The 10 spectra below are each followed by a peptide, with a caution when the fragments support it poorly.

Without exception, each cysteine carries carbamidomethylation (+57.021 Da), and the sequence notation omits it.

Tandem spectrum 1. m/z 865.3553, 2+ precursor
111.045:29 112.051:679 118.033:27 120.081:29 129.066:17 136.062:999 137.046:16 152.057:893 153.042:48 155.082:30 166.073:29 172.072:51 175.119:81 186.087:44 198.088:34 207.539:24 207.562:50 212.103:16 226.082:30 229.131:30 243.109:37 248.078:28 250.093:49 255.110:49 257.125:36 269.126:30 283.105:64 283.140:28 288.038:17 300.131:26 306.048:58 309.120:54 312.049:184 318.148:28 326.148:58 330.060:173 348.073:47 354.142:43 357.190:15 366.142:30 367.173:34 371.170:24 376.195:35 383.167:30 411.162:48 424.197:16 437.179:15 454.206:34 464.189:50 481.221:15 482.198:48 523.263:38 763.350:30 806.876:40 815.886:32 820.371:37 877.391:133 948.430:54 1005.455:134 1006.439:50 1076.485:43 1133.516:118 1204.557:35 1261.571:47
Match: GNAGAGAGAGAGGGGGS[+79.9663]FSNR, probable
What each peak is: imm. F at 120.081; b2 at 172.072; y1 at 175.119; int GAG at 186.087; b3-NH3 at 226.082; b3 at 243.109; int AGAG at 257.125; b4-NH3 at 283.105; b4 at 300.131; b5-NH3 at 354.142; b5 at 371.170; y3 at 376.195; b6-NH3 at 411.162; b7-H2O at 481.221; b7-NH3 at 482.198; y4 at 523.263; y8-H3PO4 at 763.350; y9-H3PO4 at 820.371; y10-H3PO4 at 877.391; y11-H3PO4 at 948.430; y12-H3PO4 at 1005.455; y13-H3PO4 at 1076.485; y14-H3PO4 at 1133.516; y15-H3PO4 at 1204.557; y16-H3PO4 at 1261.571

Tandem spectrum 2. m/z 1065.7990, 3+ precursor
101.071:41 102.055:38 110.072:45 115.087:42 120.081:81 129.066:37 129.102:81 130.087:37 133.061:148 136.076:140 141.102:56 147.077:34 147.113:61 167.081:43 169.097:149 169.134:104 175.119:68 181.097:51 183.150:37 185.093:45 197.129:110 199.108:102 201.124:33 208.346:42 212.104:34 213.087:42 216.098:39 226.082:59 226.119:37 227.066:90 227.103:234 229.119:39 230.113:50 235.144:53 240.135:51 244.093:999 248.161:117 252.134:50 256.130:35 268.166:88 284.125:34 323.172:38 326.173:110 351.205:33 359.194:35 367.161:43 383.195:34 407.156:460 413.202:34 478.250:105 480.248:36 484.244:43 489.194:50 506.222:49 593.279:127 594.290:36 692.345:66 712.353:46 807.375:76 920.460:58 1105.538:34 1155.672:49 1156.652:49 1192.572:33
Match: DQYVPEVS[+79.9663]ALDFTQNSESGQLDVDTETK, possible / DQYVPEVSALDFTQNS[+79.9663]ESGQLDVDTETK, unlikely / DQYVPEVSALDFT[+79.9663]QNSESGQLDVDTETK, unlikely
Positional isomers that this scan does not fully resolve.
What each peak is (first sequence): imm. Q at 101.071; imm. E at 102.055; imm. F at 120.081; y1-H2O at 129.102; y1-NH3 at 130.087; imm. Y at 136.076; y1 at 147.113; int VP-CO at 169.134; int VP at 197.129; int PE-CO at 199.108; int EV-CO at 201.124; int TQ-H2O at 212.104; a2 at 216.098; b2-H2O at 226.082; b2-NH3 at 227.066; int PE at 227.103; int EV at 229.119; int TQ at 230.113; b2 at 244.093; y2 at 248.161; int VPE at 326.173; y3-H2O at 359.194; b3 at 407.156; y4 at 478.250; b4-NH3 at 489.194; b4 at 506.222; y5 at 593.279; y6 at 692.345; y7 at 807.375; y8 at 920.460; y10 at 1105.538; y11 at 1192.572

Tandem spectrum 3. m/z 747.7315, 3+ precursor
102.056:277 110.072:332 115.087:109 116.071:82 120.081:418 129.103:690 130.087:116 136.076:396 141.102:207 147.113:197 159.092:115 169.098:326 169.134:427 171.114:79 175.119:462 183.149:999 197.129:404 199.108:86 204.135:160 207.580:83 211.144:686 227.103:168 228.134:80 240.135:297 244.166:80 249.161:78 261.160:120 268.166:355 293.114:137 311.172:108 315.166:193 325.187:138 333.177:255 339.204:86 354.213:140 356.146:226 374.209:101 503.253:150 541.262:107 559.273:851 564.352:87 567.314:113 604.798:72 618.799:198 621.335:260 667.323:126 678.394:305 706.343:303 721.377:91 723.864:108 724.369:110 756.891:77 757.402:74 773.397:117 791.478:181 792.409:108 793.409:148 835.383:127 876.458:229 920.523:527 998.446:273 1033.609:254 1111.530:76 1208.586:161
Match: KGPAPLNLEIPLYEFPEEGK, confident
What each peak is: imm. E at 102.056; imm. F at 120.081; y1-H2O at 129.103; y1-NH3 at 130.087; imm. Y at 136.076; y1 at 147.113; b2-NH3 at 169.098; y2 at 204.135; y3-H2O at 315.166; int PLN at 325.187; y3 at 333.177; b4 at 354.213; int PEE at 356.146; int PLY at 374.209; int PLYE at 503.253; y5-H2O at 541.262; y5 at 559.273; b6 at 564.352; int PLNLE at 567.314; y10²⁺ at 604.798; b7 at 678.394; y6 at 706.343; y13-H2O²⁺ at 773.397; b8 at 791.478; y7 at 835.383; b9 at 920.523; y8 at 998.446; b10 at 1033.609; y9 at 1111.530; y10 at 1208.586

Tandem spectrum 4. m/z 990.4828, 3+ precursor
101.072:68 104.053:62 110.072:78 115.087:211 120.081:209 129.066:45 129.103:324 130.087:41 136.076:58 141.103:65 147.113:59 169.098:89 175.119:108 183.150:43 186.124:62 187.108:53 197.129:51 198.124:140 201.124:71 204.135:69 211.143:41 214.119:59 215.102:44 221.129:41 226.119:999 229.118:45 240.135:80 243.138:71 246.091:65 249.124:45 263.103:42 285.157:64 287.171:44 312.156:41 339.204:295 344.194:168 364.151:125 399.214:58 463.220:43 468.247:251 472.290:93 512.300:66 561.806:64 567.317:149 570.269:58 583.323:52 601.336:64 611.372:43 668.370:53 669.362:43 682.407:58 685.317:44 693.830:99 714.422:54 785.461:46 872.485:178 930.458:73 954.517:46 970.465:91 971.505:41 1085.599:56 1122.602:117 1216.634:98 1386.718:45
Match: GVPQIEVTFDVDANGIMNVSALEKGT[+79.9663]GK, probable
What each peak is: imm. Q at 101.072; imm. M at 104.053; imm. F at 120.081; a2 at 129.103; y1-NH3 at 130.087; y1 at 147.113; y2-H2O at 186.124; y2-NH3 at 187.108; y2 at 204.135; int NGI at 285.157; y3-H3PO4 at 287.171; int PQI at 339.204; y4-H3PO4 at 344.194; int TFD at 364.151; int VTFD at 463.220; int PQIE at 468.247; y5-H3PO4 at 472.290; int PQIEV at 567.317; y5 at 570.269; y6-H3PO4 at 601.336; y7-H3PO4 at 714.422; y8-H3PO4 at 785.461; y9-H3PO4 at 872.485; y9 at 970.465; y11-H3PO4 at 1085.599; y12-H3PO4 at 1216.634

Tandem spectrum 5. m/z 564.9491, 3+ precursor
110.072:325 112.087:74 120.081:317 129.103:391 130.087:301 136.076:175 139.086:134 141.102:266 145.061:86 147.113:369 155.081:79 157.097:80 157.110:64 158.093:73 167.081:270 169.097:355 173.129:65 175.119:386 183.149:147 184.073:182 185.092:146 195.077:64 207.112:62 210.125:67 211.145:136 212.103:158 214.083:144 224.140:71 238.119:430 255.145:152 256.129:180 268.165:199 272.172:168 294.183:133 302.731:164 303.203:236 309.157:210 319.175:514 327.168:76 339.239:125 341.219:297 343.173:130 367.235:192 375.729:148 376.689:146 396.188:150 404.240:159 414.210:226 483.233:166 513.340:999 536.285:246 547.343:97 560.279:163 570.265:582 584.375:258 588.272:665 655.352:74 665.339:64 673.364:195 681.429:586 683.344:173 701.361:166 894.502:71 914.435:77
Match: RGEASSISGS[+79.9663]PAPLGVK, probable / RGEASSIS[+79.9663]GSPAPLGVK, unlikely
Positional isomers that this scan does not fully resolve.
What each peak is (first sequence): imm. R-NH3 at 112.087; y1-H2O at 129.103; y1-NH3 at 130.087; int PA-CO at 141.102; int SG at 145.061; y1 at 147.113; int GV at 157.097; int PA at 169.097; int PL-CO at 183.149; int PL at 211.145; int PLG at 268.165; y3 at 303.203; y7²⁺ at 341.219; b3 at 343.173; int PLGV at 367.235; y8-H3PO4²⁺ at 375.729; y9-H3PO4²⁺ at 404.240; b4 at 414.210; b5-H2O at 483.233; y5 at 513.340; a6 at 560.279; b6-H2O at 570.265; y6 at 584.375; b6 at 588.272; a7 at 673.364; y7 at 681.429; b7-H2O at 683.344; b7 at 701.361; y10-H3PO4 at 894.502; b10-H3PO4 at 914.435

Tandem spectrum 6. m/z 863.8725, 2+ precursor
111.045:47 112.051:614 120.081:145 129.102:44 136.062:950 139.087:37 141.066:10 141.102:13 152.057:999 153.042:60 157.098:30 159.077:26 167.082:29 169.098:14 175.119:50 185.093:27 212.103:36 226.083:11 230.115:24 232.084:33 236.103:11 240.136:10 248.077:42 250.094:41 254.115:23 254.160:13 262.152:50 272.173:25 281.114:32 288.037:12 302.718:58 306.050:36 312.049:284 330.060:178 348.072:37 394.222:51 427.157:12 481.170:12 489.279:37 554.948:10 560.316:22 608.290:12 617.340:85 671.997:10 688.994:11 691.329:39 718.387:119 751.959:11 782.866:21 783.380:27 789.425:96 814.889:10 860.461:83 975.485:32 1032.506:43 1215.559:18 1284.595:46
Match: ASAPSS[+79.9663]NGDAATGANISR, likely / ASAPS[+79.9663]SNGDAATGANISR, unlikely
Positional isomers that this scan does not fully resolve.
What each peak is (first sequence): b2-H2O at 141.066; b2 at 159.077; y1 at 175.119; b3-H2O at 212.103; b3 at 230.115; y2 at 262.152; y4 at 489.279; y5 at 560.316; y13-H3PO4²⁺ at 608.290; y6 at 617.340; y7 at 718.387; y8 at 789.425; prec-H3PO4²⁺ at 814.889; y9 at 860.461; y10 at 975.485; y11 at 1032.506

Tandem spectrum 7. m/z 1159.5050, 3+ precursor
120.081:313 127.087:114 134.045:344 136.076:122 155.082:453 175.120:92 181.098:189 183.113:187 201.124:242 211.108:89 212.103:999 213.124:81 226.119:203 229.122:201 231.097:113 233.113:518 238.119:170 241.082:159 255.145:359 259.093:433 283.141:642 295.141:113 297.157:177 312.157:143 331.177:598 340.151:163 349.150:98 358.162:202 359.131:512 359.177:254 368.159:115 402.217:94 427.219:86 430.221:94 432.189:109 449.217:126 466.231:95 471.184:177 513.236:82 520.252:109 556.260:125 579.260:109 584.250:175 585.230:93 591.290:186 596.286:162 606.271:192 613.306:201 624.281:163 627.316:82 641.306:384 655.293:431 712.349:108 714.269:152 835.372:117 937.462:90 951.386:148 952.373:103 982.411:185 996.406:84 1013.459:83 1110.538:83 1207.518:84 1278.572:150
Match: FYGAGGAPGGM[+15.9949]PGAAPGGFPGGAPGSNDNEGPTVEEVD, possible
What each peak is: imm. F at 120.081; y1 at 134.045; imm. Y at 136.076; int PGG at 212.103; int GAP at 226.119; y2 at 233.113; a2 at 283.141; int PGAA at 297.157; int VEE-H2O at 340.151; int YGAG at 349.150; int VEE at 358.162; b3 at 368.159; int PTVE at 427.219; int PGSND at 471.184; int PTVEE at 556.260; int PGSNDN at 585.230; a7 at 596.286; b7-H2O at 606.271; b7 at 624.281; b10 at 835.372; b11 at 982.411; b14 at 1207.518; b15 at 1278.572

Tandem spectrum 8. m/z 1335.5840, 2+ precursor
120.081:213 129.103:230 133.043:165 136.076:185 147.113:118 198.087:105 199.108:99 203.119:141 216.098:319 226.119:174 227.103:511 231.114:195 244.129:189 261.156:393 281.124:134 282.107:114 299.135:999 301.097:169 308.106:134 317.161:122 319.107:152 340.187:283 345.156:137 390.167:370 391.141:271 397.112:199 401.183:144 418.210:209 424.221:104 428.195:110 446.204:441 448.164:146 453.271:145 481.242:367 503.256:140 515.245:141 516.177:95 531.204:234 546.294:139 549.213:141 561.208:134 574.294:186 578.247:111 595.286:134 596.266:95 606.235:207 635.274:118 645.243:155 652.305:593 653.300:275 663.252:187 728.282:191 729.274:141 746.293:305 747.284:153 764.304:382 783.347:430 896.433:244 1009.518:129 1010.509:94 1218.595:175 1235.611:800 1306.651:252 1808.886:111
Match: TNT[+79.9663]FCGTPEYLAPELLMGNGYNK, likely / T[+79.9663]NTFCGTPEYLAPELLMGNGYNK, unlikely / TNTFCGT[+79.9663]PEYLAPELLMGNGYNK, unlikely
Positional isomers that this scan does not fully resolve.
What each peak is (first sequence): imm. F at 120.081; y1-H2O at 129.103; imm. C(cam) at 133.043; imm. Y at 136.076; y1 at 147.113; b2-H2O at 198.087; int TP at 199.108; b2 at 216.098; int PE at 227.103; y2-NH3 at 244.129; y2 at 261.156; b3-H3PO4 at 299.135; int CGT-H2O at 301.097; int FC at 308.106; int CGT at 319.107; int PEL at 340.187; int PEY at 390.167; b3 at 397.112; y3 at 424.221; b4-H3PO4 at 446.204; int PELL at 453.271; y4 at 481.242; y5 at 595.286; b5-H3PO4 at 606.235; y6-NH3 at 635.274; y6 at 652.305; b6-H3PO4 at 663.252; b7-H3PO4 at 764.304; y7 at 783.347; y8 at 896.433; y9 at 1009.518; y11-NH3 at 1218.595; y11 at 1235.611; y12 at 1306.651; y16 at 1808.886

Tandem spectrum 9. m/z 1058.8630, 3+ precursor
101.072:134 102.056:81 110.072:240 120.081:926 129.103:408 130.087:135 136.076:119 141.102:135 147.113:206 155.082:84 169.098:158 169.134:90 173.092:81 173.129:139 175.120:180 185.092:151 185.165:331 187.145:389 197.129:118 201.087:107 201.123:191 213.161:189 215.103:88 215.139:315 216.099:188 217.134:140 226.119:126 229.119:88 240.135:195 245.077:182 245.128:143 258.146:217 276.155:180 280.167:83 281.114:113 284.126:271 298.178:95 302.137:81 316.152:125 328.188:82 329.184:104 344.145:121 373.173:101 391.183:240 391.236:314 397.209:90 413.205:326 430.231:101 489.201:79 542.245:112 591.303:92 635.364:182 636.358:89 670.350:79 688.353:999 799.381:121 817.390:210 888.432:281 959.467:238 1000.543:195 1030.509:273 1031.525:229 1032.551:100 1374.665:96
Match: TLTNIETARPFDELTVDEVAAAEPSIDEK, probable
What each peak is: imm. E at 102.056; imm. F at 120.081; y1-H2O at 129.103; y1-NH3 at 130.087; y1 at 147.113; int TA-H2O at 155.082; int TA at 173.092; int TV-CO at 173.129; int PS at 185.092; a2 at 187.145; b2-H2O at 197.129; int AE at 201.087; int TV at 201.123; int VD at 215.103; b2 at 215.139; int TN at 216.099; int PF-CO at 217.134; int EV at 229.119; int DE at 245.077; int PF at 245.128; y2-H2O at 258.146; y2 at 276.155; int ETA-H2O at 284.126; b3-H2O at 298.178; int ETA at 302.137; int TVD at 316.152; int LTN at 329.184; int VDE at 344.145; y3-H2O at 373.173; y3 at 391.183; b4-NH3 at 413.205; b4 at 430.231; int PFDE at 489.201; int PSIDE at 542.245; y5 at 591.303; y6 at 688.353; y7-H2O at 799.381; y7 at 817.390; y8 at 888.432; y9 at 959.467; b9 at 1000.543; y10 at 1030.509

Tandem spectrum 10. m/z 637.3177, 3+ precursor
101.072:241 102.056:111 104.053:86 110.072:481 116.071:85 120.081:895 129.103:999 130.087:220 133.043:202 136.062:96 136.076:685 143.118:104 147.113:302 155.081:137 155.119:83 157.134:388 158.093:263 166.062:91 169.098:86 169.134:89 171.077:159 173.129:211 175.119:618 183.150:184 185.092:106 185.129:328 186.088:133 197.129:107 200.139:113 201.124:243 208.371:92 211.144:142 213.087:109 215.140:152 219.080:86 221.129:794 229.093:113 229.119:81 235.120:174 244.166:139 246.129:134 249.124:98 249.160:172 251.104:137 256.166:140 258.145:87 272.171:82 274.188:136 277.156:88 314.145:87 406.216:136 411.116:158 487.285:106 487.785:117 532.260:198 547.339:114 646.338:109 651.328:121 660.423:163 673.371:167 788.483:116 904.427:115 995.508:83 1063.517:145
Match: TFCIPHGGGGPGVGPICVK, probable
What each peak is: imm. H at 110.072; imm. F at 120.081; y1-H2O at 129.103; y1-NH3 at 130.087; imm. C(cam) at 133.043; y1 at 147.113; a2 at 221.129; int GGGG at 229.093; b2 at 249.124; y3 at 406.216; y14²⁺ at 646.338; y6 at 673.371

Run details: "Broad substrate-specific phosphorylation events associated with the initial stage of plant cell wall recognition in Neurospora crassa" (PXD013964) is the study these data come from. Sample organism: Neurospora crassa. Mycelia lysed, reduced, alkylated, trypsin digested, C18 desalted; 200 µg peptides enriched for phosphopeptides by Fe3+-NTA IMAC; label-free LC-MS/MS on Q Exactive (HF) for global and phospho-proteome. Peptides were generated by digestion with trypsin.